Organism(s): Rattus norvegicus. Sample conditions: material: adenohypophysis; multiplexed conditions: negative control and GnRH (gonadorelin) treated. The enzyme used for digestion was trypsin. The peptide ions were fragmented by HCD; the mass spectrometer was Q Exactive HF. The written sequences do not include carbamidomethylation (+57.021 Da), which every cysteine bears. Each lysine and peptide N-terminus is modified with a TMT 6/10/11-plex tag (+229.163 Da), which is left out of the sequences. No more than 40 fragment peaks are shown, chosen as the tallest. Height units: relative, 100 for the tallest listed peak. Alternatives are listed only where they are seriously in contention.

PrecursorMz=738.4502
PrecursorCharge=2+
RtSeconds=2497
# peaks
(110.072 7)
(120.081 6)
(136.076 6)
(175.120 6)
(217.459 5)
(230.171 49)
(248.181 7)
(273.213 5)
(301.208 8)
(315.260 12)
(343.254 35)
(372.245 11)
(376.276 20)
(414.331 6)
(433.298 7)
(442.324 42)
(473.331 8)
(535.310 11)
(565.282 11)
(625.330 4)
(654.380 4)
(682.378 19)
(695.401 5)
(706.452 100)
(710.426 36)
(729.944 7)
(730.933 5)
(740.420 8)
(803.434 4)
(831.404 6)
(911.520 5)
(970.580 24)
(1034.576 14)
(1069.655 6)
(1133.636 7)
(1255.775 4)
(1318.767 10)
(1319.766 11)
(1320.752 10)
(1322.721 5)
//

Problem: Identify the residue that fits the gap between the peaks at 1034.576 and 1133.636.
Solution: The gap equals 99.060 and corresponds to valine (V), which has a residue mass of 99.068.

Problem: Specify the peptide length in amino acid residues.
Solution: Peptide length = 9 residues.

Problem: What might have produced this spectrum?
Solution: IVPEITAM(+15.99)K
ID confidence: 99%
Alternative assignments: n/a

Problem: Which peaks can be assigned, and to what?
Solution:
y1+	376.276
y4+	695.401
y7+	1034.576
y8+	1133.636
b1+	343.254
b2+	442.324
y7-CH4SO+	970.580
a1+	315.260
a2+	414.331
prec-CH4SO++	706.452
whole tag	230.171

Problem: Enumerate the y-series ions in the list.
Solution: y1, y4, y7 and y8.

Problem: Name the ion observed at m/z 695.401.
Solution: m/z 695.401 represents y4+, namely the last 4 residues (TAMK), charge 1+.

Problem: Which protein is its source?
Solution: DNA topoisomerase 2 (Top2b, A0A8I5Y7L4), residues 1230 to 1238.

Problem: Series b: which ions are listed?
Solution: b1 and b2.